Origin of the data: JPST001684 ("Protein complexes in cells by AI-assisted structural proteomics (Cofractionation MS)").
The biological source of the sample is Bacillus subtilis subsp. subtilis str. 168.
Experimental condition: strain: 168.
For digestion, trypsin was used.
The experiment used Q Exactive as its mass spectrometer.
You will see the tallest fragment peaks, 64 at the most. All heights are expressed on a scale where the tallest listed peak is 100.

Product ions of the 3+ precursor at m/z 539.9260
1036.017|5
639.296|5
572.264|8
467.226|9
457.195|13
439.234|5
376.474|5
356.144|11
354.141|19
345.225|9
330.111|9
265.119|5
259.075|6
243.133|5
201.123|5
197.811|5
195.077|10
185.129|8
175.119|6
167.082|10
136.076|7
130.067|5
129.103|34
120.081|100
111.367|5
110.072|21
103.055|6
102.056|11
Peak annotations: {"y5": 572.264, "b4": 457.195, "y2-18": 201.123, "y4-18": 467.226, "b6-18": 639.296, "int. SEH": 354.141, "int. PEE": 356.144, "imm(E)": 102.056, "imm(H)": 110.072, "imm(F)": 120.081}
ID: TPEEVTEFLSEHIS, uncertain